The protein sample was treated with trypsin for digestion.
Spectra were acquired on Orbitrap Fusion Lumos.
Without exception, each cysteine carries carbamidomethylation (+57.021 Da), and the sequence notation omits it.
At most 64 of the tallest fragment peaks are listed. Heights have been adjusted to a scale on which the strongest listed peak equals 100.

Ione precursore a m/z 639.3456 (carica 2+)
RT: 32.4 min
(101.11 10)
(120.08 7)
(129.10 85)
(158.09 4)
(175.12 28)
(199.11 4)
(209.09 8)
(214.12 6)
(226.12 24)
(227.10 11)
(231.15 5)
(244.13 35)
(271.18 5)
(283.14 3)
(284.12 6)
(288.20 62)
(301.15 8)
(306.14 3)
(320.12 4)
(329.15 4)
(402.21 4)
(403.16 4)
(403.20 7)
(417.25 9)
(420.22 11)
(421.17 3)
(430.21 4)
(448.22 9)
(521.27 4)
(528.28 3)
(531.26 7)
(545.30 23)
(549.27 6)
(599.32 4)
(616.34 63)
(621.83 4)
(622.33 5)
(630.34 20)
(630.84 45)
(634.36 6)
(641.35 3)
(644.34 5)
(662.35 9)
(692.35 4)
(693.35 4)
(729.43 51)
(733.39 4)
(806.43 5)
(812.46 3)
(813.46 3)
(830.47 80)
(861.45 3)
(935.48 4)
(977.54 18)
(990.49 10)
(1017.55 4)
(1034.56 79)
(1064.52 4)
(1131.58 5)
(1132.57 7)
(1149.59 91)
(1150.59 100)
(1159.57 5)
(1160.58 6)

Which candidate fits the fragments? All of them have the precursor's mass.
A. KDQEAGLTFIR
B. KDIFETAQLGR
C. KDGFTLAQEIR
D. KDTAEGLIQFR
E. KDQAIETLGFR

Which one? C, KDGFTLAQEIR. Matched ions (b and y): 6 for A, 4 for B, 18 for C, 4 for D and 4 for E.

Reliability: 0.99
Peak annotations:
m/z 1150.59: y10 13C
m/z 1149.59: y10
m/z 830.47: y7
m/z 1034.56: y9
m/z 616.34: y5
m/z 288.20: y2
m/z 729.43: y6
m/z 244.13: b2
m/z 175.12: y1
m/z 226.12: b2-H2O
m/z 545.30: y4
m/z 630.34: precursor-H2O++
m/z 977.54: y8
m/z 227.10: b2-NH3
m/z 420.22: a4
m/z 101.11: a1
m/z 990.49: b9
m/z 662.35: b6
m/z 417.25: y3
m/z 448.22: b4
m/z 301.15: b3
m/z 531.26: b5-H2O
m/z 120.08: immonium F
m/z 549.27: b5
m/z 284.12: b3-NH3
m/z 634.36: a6
m/z 271.18: y2-NH3
m/z 1131.58: y10-H2O
m/z 644.34: b6-H2O
m/z 733.39: b7
m/z 599.32: y5-NH3
m/z 320.12: int DGF
m/z 329.15: int AQE
m/z 521.27: a5
m/z 430.21: b4-H2O
m/z 158.09: y1-NH3
m/z 306.14: int GFT
m/z 421.17: int DGFT
m/z 812.46: y7-H2O
m/z 861.45: b8
m/z 528.28: y4-NH3
m/z 283.14: b3-H2O